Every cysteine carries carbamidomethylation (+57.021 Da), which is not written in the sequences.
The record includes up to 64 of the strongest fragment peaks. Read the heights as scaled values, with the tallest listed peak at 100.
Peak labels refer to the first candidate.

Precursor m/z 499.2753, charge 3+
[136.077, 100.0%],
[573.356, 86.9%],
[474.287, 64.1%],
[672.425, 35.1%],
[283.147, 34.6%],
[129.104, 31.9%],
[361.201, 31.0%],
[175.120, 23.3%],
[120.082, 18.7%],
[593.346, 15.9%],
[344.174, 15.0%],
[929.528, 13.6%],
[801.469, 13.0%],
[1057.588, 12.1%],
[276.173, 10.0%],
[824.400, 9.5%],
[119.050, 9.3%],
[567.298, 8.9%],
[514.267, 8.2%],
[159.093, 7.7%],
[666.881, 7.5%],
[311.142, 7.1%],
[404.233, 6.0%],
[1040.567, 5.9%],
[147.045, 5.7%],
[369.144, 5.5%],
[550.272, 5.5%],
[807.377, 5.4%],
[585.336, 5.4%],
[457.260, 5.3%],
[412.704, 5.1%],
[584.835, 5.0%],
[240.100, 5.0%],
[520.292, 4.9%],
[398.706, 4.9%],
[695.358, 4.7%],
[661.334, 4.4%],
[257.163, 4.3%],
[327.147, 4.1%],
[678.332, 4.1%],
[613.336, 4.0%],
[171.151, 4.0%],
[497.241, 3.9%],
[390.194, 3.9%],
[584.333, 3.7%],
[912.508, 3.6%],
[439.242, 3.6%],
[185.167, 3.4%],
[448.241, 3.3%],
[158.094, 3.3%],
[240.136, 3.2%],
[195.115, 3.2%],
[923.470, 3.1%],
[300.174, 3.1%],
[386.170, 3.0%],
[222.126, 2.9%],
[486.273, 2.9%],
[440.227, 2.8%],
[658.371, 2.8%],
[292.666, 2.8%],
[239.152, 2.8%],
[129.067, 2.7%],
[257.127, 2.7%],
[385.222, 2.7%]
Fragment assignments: y1+ +R (175.12) | y2+ +W (361.20) | y3+ +L (474.29) | y4+ +V (573.36) | y5+ +V (672.43) | y6+ +E (801.47) | y7+ +Q (929.53) | y8+ +Q (1057.59) | y9++ +K (593.35) | y10++ +F (666.88) | b2+ +YF (311.14) | b3+ +K (439.24) | b4+ +Q (567.30) | b5+ +Q (695.36) | b6+ +E (824.40) | b6++ (412.70) | b7+ +V (923.47) | y1-NH3+ (158.09) | y2-NH3+ (344.17) | y3-NH3+ (457.26) | y7-NH3+ (912.51) | y8-NH3+ (1040.57) | y8-H2O++ (520.29) | y9-NH3++ (584.84) | y10-NH3++ (658.37) | b4-NH3+ (550.27) | b5-NH3+ (678.33) | b6-NH3+ (807.38) | a2+ (283.15) | int QQ (257.13) | int KQ (257.16) | int FK (276.17) | int LW (300.17) | int KQQ (385.22) | int QQE (386.17) | int FKQ (404.23) | int KQQE (514.27) | immonium F (120.08) | immonium Y (136.08) | immonium W (159.09) | y9-NH3++ iso1 (585.34)
Candidate: YFKQQEVVLWR
How sure: 99%
Mods: none
Mass error: +3.8 ppm
Protein: Vacuolar protein sorting-associated protein 26B (VPS26B, Q4G0F5)
Residues: 284-294
Observed mass: 1494.804 Da

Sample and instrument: The sample material stems from Homo sapiens. Enzyme used for proteolysis: trypsin. Fragmented by HCD.